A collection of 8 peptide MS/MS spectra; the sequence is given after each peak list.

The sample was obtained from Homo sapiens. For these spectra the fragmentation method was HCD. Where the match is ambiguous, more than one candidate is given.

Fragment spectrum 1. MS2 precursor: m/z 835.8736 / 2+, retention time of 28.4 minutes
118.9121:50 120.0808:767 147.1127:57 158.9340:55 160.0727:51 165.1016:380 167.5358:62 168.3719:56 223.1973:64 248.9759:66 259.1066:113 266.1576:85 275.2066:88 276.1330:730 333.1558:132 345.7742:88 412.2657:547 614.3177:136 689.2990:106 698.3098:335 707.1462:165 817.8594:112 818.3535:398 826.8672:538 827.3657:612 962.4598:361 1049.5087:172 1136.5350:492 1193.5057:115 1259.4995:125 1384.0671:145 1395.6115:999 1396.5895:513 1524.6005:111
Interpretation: FQGSDSSGYQSDHKK (firm, 99%)
Share of listed intensity explained: 72%
Bonds covered: 9 of 14
Residues whose order the peaks leave open: F1-Q2, S4-D5, G8-Q10, S11-D12
Assigned peaks: F immonium at 120.0808, y1+ at 147.1127, b2-NH3+ at 259.1066, y2+ at 275.2066, b2+ at 276.1330, b3+ at 333.1558, y3+ at 412.2657, y5+ at 614.3177, y13-H2O++ at 689.2990, y13++ at 698.3098, p-H2O++ at 826.8672, p-NH3++ at 827.3657, y8+ at 962.4598, y9+ at 1049.5087, y10+ at 1136.5350, b12+ at 1259.4995, y13+ at 1395.6115

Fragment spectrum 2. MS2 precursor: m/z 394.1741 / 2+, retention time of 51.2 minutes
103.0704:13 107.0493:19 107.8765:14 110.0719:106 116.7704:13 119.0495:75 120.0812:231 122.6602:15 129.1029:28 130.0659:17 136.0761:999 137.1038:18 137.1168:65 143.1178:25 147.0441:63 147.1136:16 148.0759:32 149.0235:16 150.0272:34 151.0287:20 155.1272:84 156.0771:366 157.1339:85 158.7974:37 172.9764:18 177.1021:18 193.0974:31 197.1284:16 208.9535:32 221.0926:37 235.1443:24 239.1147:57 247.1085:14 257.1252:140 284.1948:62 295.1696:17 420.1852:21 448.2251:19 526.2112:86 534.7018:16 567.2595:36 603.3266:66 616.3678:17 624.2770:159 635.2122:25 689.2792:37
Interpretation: YGFYTH (firm, 99%)
Share of listed intensity explained: 65%
Bonds covered: 5 of 5
Residues whose order the peaks leave open: none
Assigned peaks: H immonium at 110.0719, F immonium at 120.0812, Y immonium at 136.0761, y1+ at 156.0771, a2+ at 193.0974, b2+ at 221.0926, y2-H2O+ at 239.1147, y2+ at 257.1252, y3+ at 420.1852, y4+ at 567.2595, y5+ at 624.2770

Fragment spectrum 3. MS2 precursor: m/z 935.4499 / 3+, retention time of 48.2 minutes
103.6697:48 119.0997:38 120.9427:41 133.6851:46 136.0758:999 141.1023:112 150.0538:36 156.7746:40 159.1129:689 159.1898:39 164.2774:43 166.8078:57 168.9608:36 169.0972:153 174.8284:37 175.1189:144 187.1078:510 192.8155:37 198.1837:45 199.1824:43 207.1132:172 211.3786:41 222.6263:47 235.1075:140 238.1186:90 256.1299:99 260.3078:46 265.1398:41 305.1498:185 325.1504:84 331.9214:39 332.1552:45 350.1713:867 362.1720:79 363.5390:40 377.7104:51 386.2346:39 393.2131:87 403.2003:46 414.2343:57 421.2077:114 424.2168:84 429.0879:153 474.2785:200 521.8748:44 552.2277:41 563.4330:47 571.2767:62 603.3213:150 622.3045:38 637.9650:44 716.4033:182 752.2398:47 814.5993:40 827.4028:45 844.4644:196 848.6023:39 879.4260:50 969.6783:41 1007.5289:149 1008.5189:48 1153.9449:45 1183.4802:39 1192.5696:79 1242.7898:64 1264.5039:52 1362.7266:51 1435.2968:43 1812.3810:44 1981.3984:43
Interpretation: SVYAPASSVEYQC[Carbamidomethyl]QNLYQLEGNKR (good, 90%)
Share of listed intensity explained: 66%
Bonds covered: 9 of 23
Residues whose order the peaks leave open: S1-V2, P5-L16, G21-K23
Assigned peaks: Y immonium at 136.0758, a2+ at 159.1129, b2-H2O+ at 169.0972, y1+ at 175.1189, b2+ at 187.1078, internal-YA-CO at 207.1132, internal-YA at 235.1075, internal-PAS-H2O at 238.1186, internal-PAS at 256.1299, b3+ at 350.1713, a4+ at 393.2131, b4-H2O+ at 403.2003, b4+ at 421.2077, y4+ at 474.2785, internal-PASSVE at 571.2767, y5+ at 603.3213, y6+ at 716.4033, y7+ at 844.4644, y8+ at 1007.5289, y20++ at 1192.5696

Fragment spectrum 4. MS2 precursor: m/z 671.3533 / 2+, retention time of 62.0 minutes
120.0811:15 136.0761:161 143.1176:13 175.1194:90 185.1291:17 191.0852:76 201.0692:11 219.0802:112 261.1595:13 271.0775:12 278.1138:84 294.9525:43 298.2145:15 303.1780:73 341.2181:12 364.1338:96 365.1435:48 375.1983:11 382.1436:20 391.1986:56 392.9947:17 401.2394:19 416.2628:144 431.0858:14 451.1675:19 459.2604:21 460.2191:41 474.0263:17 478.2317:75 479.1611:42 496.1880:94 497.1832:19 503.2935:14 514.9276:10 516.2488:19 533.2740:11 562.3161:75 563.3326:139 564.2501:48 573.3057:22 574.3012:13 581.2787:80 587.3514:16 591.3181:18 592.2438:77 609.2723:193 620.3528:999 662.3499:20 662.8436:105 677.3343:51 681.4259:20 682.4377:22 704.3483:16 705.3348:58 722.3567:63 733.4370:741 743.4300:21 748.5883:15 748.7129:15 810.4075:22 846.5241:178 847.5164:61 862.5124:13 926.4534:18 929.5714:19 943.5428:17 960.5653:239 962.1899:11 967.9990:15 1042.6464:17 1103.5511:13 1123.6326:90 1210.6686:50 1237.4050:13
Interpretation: MSYNLLGFLQR (firm, 99%)
Share of listed intensity explained: 85%
Bonds covered: 10 of 10
Residues whose order the peaks leave open: none
Assigned peaks: F immonium at 120.0811, Y immonium at 136.0761, y1+ at 175.1194, a2+ at 191.0852, b2-H2O+ at 201.0692, b2+ at 219.0802, internal-FL at 261.1595, internal-YN at 278.1138, y2+ at 303.1780, internal-NLL at 341.2181, b3-H2O+ at 364.1338, internal-SYN at 365.1435, b3+ at 382.1436, internal-YNL at 391.1986, y3+ at 416.2628, internal-SYNL at 478.2317, b4-NH3+ at 479.1611, b4+ at 496.1880, y9++ at 562.3161, y4+ at 563.3326, a5+ at 581.2787, b5-NH3+ at 592.2438, b5+ at 609.2723, y5+ at 620.3528, p-H2O++ at 662.3499, p-NH3++ at 662.8436, b6-H2O+ at 704.3483, b6-NH3+ at 705.3348, b6+ at 722.3567, y6+ at 733.4370, y7+ at 846.5241, b8+ at 926.4534, y8-NH3+ at 943.5428, y8+ at 960.5653, y9+ at 1123.6326, y10+ at 1210.6686

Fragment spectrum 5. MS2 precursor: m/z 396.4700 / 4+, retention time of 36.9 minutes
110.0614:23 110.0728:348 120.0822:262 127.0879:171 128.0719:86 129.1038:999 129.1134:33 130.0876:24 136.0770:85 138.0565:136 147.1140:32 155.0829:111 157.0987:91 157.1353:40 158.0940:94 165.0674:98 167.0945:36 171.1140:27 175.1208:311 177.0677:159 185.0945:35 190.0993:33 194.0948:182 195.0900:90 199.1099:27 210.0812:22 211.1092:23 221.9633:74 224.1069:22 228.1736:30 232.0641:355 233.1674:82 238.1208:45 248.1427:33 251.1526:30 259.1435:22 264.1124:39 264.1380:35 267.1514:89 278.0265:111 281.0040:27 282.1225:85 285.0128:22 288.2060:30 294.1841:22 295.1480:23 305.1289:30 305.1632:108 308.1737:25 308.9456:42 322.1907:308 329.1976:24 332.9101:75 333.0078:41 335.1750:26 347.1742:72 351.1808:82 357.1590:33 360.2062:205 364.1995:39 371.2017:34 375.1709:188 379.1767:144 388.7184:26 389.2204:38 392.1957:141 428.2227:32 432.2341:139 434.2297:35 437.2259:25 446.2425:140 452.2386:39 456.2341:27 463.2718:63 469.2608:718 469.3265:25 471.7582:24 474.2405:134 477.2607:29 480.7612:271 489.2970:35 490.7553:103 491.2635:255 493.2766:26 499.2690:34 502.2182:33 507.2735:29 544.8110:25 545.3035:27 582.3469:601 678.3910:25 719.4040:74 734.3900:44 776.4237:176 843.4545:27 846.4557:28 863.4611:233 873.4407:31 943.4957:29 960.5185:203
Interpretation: [Carbamyl]-PGPTVKPSGHLFFR (firm, 99%)
Share of listed intensity explained: 52%
Bonds covered: 9 of 13
Residues whose order the peaks leave open: P1-V5
Assigned peaks: H immonium at 110.0728, F immonium at 120.0822, internal-GP-CO at 127.0879, R immonium at 129.1134, internal-GP at 155.0829, internal-PS-CO at 157.0987, y1-NH3+ at 158.0940, internal-GH-CO at 167.0945, internal-PT-CO at 171.1140, y1+ at 175.1208, internal-PS at 185.0945, internal-GH at 195.0900, internal-PT at 199.1099, internal-VK at 228.1736, internal-HL at 251.1526, internal-SGH-H2O at 264.1124, a3+ at 267.1514, internal-SGH at 282.1225, internal-FF at 295.1480, y2-NH3+ at 305.1632, internal-GHL at 308.1737, y2+ at 322.1907, y5++ at 360.2062, internal-PSGH at 379.1767, y6++ at 388.7184, y7++ at 432.2341, y3-NH3+ at 452.2386, y3+ at 469.2608, y8-H2O++ at 471.7582, y8++ at 480.7612, y9++ at 544.8110, y4+ at 582.3469, y5+ at 719.4040, y6+ at 776.4237, b9-H2O+ at 846.4557, y7+ at 863.4611, y8-NH3+ at 943.4957, y8+ at 960.5185

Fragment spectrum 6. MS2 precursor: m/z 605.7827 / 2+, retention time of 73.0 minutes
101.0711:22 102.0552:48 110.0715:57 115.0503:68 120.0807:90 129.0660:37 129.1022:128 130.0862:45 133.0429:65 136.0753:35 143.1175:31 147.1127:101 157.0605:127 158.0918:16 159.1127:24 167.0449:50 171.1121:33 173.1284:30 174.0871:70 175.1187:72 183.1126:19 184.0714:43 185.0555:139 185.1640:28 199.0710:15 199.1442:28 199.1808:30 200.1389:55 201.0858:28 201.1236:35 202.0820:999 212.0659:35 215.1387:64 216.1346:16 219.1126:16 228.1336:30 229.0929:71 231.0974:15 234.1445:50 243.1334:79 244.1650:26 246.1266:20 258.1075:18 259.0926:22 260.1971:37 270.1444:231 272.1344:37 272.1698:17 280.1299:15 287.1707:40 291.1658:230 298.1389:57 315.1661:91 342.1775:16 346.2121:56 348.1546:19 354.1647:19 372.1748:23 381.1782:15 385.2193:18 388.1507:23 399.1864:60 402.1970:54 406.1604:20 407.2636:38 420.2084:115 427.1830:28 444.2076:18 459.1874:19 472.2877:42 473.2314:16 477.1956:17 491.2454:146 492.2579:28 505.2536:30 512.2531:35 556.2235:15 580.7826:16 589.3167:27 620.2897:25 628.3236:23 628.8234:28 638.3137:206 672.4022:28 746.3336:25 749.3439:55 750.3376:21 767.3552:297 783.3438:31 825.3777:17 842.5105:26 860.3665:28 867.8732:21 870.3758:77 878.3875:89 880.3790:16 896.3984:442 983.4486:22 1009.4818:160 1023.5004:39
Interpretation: SNIEEFAEGSK (firm, 99%)
Share of listed intensity explained: 67%
Bonds covered: 9 of 10
Residues whose order the peaks leave open: S1-N2
Assigned peaks: E immonium at 102.0552, F immonium at 120.0807, y1-H2O+ at 129.1022, y1-NH3+ at 130.0862, y1+ at 147.1127, a2+ at 174.0871, b2-H2O+ at 184.0714, b2-NH3+ at 185.0555, internal-NI-CO at 200.1389, internal-AE at 201.0858, b2+ at 202.0820, internal-IE-CO at 215.1387, y2-H2O+ at 216.1346, internal-FA at 219.1126, internal-NI at 228.1336, internal-EE-CO at 231.0974, y2+ at 234.1445, internal-IE at 243.1334, y5++ at 246.1266, internal-AEG at 258.1075, internal-EE at 259.0926, a3+ at 287.1707, y3+ at 291.1658, b3-NH3+ at 298.1389, b3+ at 315.1661, internal-EFA at 348.1546, internal-IEE-H2O at 354.1647, internal-IEE at 372.1748, internal-EEF-H2O at 388.1507, y4-H2O+ at 402.1970, internal-EEF at 406.1604, y4+ at 420.2084, b4-NH3+ at 427.1830, b4+ at 444.2076, y5-H2O+ at 473.2314, internal-EEFA at 477.1956, y5+ at 491.2454, b5-NH3+ at 556.2235, y6+ at 638.3137, y7-H2O+ at 749.3439, y7+ at 767.3552, y8-H2O+ at 878.3875, y8+ at 896.3984, y9+ at 1009.4818

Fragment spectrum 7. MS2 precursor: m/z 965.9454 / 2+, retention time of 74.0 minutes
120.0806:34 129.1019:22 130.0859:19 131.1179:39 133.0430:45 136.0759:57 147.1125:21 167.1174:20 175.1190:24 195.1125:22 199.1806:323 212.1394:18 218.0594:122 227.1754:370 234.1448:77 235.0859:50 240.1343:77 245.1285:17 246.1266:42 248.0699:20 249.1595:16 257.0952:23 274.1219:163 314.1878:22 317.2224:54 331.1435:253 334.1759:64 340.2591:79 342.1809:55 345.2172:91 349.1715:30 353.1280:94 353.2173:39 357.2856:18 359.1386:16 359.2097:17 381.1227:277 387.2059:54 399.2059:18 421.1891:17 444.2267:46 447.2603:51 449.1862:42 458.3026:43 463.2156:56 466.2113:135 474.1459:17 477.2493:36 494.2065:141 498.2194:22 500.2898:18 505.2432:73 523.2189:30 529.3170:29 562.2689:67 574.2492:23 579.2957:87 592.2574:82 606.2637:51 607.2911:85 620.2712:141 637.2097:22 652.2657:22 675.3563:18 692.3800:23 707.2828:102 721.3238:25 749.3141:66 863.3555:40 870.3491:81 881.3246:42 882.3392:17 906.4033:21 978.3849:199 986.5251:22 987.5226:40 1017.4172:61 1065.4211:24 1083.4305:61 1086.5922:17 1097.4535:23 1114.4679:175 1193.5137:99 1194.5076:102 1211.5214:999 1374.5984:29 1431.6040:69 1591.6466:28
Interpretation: ILLC[Carbamidomethyl]GYPPFYDENDSK (firm, 99%)
Share of listed intensity explained: 70%
Bonds covered: 13 of 15
Residues whose order the peaks leave open: G5-Y6
Assigned peaks: F immonium at 120.0806, y1-H2O+ at 129.1019, y1-NH3+ at 130.0859, C(cam) immonium at 133.0430, Y immonium at 136.0759, y1+ at 147.1125, internal-PP-CO at 167.1174, internal-PP at 195.1125, a2+ at 199.1806, internal-C[Carbamidomethyl]G at 218.0594, b2+ at 227.1754, y2+ at 234.1448, internal-PF at 245.1285, internal-LC[Carbamidomethyl]-CO at 246.1266, internal-LC[Carbamidomethyl] at 274.1219, internal-LC[Carbamidomethyl]G at 331.1435, b3+ at 340.2591, internal-PPF at 342.1809, y3+ at 349.1715, internal-C[Carbamidomethyl]GY at 381.1227, internal-LLC[Carbamidomethyl] at 387.2059, internal-LLC[Carbamidomethyl]G at 444.2267, y4+ at 463.2156, internal-DEND at 474.1459, internal-LC[Carbamidomethyl]GY at 494.2065, b4+ at 500.2898, internal-YPPF at 505.2432, internal-PFYD at 523.2189, y5-H2O+ at 574.2492, y5+ at 592.2574, y10++ at 606.2637, internal-PPFYD at 620.2712, internal-PFYDE at 652.2657, y6+ at 707.2828, internal-PPFYDE at 749.3141, y7+ at 870.3491, y8+ at 1017.4172, y9+ at 1114.4679, y10-H2O+ at 1193.5137, y10-H2O+ isotope at 1194.5076, y10+ at 1211.5214, y12+ at 1431.6040, y13+ at 1591.6466

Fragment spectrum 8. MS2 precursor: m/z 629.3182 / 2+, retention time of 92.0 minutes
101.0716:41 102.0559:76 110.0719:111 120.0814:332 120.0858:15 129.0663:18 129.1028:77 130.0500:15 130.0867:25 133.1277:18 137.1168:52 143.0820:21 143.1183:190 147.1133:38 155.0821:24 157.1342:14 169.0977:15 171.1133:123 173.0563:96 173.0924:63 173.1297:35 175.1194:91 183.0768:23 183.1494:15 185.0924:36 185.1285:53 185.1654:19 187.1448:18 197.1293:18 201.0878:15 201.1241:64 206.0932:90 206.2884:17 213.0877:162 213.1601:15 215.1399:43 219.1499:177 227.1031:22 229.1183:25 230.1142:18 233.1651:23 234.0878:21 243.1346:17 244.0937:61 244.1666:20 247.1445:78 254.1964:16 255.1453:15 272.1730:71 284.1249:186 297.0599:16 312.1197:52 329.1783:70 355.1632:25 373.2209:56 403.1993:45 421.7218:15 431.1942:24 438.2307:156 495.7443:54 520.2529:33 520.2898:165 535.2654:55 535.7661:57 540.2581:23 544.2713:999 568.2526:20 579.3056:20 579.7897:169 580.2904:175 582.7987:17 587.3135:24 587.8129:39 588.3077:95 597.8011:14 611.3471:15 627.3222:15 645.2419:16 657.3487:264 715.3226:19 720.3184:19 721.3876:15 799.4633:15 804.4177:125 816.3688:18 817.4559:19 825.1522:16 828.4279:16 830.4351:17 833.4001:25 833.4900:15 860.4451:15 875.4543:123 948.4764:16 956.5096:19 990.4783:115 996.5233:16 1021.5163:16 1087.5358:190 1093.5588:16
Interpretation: VAPDAFHFTPR (good, 90%)
Share of listed intensity explained: 66%
Bonds covered: 10 of 10
Residues whose order the peaks leave open: none
Assigned peaks: H immonium at 110.0719, F immonium at 120.0814, a2+ at 143.1183, internal-AP at 169.0977, b2+ at 171.1133, y1+ at 175.1194, internal-PD-CO at 185.0924, internal-PD at 213.0877, y2-NH3+ at 255.1453, y2+ at 272.1730, internal-APD at 284.1249, y5++ at 329.1783, internal-APDA at 355.1632, y3+ at 373.2209, internal-PDAF at 431.1942, y7++ at 438.2307, y8++ at 495.7443, y4+ at 520.2898, y9-H2O++ at 535.2654, y9-H2O++ isotope at 535.7661, y9++ at 544.2713, internal-PDAFH at 568.2526, y10++ at 579.7897, y10++ isotope at 580.2904, y5+ at 657.3487, internal-PDAFHF at 715.3226, y6+ at 804.4177, y7+ at 875.4543, y8+ at 990.4783, y9+ at 1087.5358